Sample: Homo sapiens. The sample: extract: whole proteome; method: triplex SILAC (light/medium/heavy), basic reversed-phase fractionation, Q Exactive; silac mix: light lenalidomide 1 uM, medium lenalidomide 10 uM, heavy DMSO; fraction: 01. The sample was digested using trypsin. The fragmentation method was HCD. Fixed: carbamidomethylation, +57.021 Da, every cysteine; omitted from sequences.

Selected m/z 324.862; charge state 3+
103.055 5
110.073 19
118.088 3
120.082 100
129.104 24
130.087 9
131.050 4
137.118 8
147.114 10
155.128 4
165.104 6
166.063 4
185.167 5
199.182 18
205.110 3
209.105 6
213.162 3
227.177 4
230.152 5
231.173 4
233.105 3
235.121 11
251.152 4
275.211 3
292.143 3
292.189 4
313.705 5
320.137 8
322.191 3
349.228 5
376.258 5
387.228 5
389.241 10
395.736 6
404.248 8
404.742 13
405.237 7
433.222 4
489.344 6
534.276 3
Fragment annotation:
* 147.114 = y1 +K
* 275.211 = y2 +K
* 376.258 = y3 +T
* 489.344 = y4 +L
* 313.705 = y5++ +H
* 349.228 = y6++ +A
* 129.104 = y1-H2O
* 130.087 = y1-NH3
* 404.248 = y7-H2O++
* 404.742 = y7-NH3++
* 209.105 = int(AH)
* 230.152 = int(TK)
* 251.152 = int(HL)
* 322.191 = int(AHL)
* 110.073 = H immonium
* 120.082 = F immonium
Ranking:
- FQAHLTKK | 99%
PTMs: none
Elemental formula: C45H73N13O11
Calculated mass: 971.5553 Da
Bonds covered: 6 of 7
Source protein: Protein AAR2 homolog (AAR2, Q9Y312)
Position in protein: 351-358
Observed mass: 971.564 Da
Stretches of unproven order: F1-Q2